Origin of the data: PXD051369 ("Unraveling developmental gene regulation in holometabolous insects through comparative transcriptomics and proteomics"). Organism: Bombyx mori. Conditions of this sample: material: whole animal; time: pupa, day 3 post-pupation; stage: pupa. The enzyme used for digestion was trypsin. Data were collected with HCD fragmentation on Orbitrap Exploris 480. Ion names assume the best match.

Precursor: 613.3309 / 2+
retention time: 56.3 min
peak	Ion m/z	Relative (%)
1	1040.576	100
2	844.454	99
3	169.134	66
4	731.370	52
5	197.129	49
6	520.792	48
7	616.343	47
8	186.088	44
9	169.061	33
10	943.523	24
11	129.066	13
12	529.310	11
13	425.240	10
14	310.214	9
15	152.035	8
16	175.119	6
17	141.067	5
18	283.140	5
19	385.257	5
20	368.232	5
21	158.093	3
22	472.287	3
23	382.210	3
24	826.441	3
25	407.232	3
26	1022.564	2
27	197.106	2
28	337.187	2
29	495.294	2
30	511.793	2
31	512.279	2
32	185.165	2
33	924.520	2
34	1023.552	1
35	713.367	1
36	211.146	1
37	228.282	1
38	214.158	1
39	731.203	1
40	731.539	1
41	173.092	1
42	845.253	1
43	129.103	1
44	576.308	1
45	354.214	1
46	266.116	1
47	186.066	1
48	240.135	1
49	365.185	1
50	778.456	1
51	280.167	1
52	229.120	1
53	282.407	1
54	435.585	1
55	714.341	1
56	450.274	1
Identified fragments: 175.119 is y1 | 385.257 is y3 | 472.287 is y4 | 529.310 is y5 | 616.343 is y6 | 731.370 is y7 | 844.454 is y8 | 943.523 is y9 | 1040.576 is y10 | 520.792 is y10++ | 186.088 is b2 | 283.140 is b3 | 382.210 is b4 | 495.294 is b5 | 368.232 is y3-NH3 | 512.279 is y5-NH3 | 714.341 is y7-NH3 | 826.441 is y8-H2O | 1022.564 is y10-H2O | 1023.552 is y10-NH3 | 576.308 is y11-NH3++ | 169.061 is b2-NH3 | 266.116 is b3-NH3 | 365.185 is b4-NH3 | 158.093 is a2 | 354.214 is a4 | 169.134 is int. PV-CO | 197.129 is int. PV | 211.146 is int. PI | 229.120 is int. LD | 310.214 is int. PVL | 425.240 is int. PVLD
Call: GQPVLDSGSPIR (99%)
Modifications: none
Molecular formula: C52H88N16O18
Error: +0.8 ppm
Cleavages seen: 9 of 11
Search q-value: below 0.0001